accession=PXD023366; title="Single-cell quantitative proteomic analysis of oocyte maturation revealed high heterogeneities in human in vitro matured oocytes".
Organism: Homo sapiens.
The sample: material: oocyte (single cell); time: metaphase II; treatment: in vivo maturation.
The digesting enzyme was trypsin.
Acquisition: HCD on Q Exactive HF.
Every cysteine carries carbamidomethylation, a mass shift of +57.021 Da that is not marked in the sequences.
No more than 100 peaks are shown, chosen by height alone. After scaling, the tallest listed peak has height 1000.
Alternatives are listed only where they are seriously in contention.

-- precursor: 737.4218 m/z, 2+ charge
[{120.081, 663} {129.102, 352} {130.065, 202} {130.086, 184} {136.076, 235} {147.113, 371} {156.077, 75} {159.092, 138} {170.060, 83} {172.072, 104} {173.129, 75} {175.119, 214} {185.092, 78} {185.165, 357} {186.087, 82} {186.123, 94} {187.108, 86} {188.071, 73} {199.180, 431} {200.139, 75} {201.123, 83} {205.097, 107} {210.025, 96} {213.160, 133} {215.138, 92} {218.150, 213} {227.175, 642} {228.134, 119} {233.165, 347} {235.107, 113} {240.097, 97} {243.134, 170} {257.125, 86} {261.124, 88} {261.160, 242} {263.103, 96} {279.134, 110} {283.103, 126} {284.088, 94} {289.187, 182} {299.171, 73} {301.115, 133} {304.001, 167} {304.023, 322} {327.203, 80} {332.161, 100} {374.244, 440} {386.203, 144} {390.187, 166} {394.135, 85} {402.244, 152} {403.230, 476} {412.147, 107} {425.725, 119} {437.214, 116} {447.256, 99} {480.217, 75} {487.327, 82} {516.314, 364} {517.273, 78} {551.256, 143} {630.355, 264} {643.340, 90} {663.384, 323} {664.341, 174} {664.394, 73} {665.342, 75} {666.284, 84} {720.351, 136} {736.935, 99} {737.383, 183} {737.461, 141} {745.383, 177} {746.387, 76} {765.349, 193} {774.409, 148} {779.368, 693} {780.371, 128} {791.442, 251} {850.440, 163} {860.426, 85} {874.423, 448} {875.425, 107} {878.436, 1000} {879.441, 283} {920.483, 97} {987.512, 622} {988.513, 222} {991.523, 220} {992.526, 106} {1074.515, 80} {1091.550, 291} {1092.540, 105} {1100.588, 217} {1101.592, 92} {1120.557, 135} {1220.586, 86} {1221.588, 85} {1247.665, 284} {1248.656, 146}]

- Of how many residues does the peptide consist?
  Peptide length = 12 residues.

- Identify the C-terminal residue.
  That is arginine (R).

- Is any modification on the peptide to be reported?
  None to report.

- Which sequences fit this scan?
  LLFILEDLDNIR (99%)

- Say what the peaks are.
  120.081 is imm. F | 175.119 is y1 | 199.180 is a2 | 227.175 is b2 | 374.244 is b3 | 402.244 is y3 | 487.327 is b4 | 517.273 is y4 | 630.355 is y5 | 745.383 is y6 | 746.387 is y6 13C | 874.423 is y7 | 875.425 is y7 13C | 987.512 is y8 | 988.513 is y8 13C | 1100.588 is y9 | 1101.592 is y9 13C | 1247.665 is y10

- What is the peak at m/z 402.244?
  The peak at m/z 402.244 is the ion y3, which here means the last 3 residues (NIR), charge 1+.